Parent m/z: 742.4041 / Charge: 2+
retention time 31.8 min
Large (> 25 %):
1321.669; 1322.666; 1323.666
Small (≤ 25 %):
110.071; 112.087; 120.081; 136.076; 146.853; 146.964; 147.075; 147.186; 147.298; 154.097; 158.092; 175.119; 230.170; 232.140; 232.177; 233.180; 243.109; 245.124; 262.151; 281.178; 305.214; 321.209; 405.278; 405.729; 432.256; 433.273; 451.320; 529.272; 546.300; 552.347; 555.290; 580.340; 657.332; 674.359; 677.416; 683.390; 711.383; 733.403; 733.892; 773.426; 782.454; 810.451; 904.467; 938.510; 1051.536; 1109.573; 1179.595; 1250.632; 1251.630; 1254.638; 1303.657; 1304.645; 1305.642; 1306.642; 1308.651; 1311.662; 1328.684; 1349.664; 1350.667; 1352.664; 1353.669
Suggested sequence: [TMTpro]-QFMVQNGLSR
Chance of being right: 99%
Modifications: a TMTpro tag on the N-terminus
Chemical formula: C58[13C]7H107N17[15N]2O18S
Theoretical neutral mass: 1482.7938 Da
Measured neutral mass: 1482.794 Da
Peak annotations:
112.087,R-NH3 immonium
120.081,F immonium
158.092,y1-NH3+
175.119,y1+
245.124,y2-NH3+
262.151,y2+
305.214,whole tag
405.278,a1+
432.256,y4+
433.273,b1+
529.272,y5-NH3+
546.300,y5+
552.347,a2+
580.340,b2+
657.332,y6-NH3+
674.359,y6+
683.390,a3+
711.383,b3+
733.403,parent-H2O++
733.892,parent-NH3++
773.426,y7+
782.454,a4+
810.451,b4+
904.467,y8+
938.510,b5+
1051.536,y9+
1109.573,b7+

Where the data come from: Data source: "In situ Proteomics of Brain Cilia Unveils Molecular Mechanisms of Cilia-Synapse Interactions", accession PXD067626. The sample analysed here came from Mus musculus. Recorded for this sample: extract: streptavidin-enriched biotinylated proteins; fraction: fraction 2. The peptides result from digestion with trypsin. Fragmentation type: HCD.